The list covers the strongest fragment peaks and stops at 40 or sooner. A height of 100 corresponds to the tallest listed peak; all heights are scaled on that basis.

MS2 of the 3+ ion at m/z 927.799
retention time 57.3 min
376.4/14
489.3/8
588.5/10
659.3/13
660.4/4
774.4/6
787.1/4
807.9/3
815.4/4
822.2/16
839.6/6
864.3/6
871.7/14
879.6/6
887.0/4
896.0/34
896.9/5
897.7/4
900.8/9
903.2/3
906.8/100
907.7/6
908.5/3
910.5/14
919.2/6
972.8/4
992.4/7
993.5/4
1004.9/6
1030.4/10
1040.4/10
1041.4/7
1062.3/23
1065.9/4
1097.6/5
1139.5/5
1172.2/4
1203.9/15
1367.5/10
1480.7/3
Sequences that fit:
  [+229.1629]-FQM[+15.9949]QVLPQC[+57.0215]GHAVHEDAPDK[+229.1629] (99%)
PTMs: a TMT 6/10/11-plex tag on the N-terminus, oxidation on M3, carbamidomethylation on C9 and a TMT 6/10/11-plex tag on K20
Molecular formula: C115[13C]8H191N31[15N]2O36S2
Monoisotopic mass: 2780.3780 Da
Taxon: Mus musculus
Peak assignments: y1 376.4 | y3 588.5 | y4 659.3 | y4 isotope 660.4 | y5 774.4 | b12++ 822.2 | b13++ 871.7 | b5 879.6 | y6 903.2 | b6 992.4 | b6 isotope 993.5 | y7 1040.4 | y7 isotope 1041.4 | b16++ 1062.3 | b17++ 1097.6 | y8 1139.5 | b19++ 1203.9

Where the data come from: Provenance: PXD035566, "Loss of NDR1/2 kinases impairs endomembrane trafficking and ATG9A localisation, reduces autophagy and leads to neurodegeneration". In terms of species, the sample is from Mus musculus. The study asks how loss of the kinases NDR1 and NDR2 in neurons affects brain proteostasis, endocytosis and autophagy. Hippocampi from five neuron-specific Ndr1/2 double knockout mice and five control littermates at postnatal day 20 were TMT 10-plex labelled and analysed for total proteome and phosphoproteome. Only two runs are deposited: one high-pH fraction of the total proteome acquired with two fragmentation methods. Sample details: strain: C57BL/6J background; material: hippocampus; time: postnatal day 20; extract: total proteome (phospho-enrichment flow-through), high-pH reversed-phase fraction; tmt mix: 5 control and 5 Ndr1/2 double knockout hippocampi; fraction: high-pH fraction 4. The digestion used trypsin. For these measurements the instrument was Orbitrap Eclipse and fragmentation was done by CID. Fragment masses are of low resolution, good to about 0.5 m/z.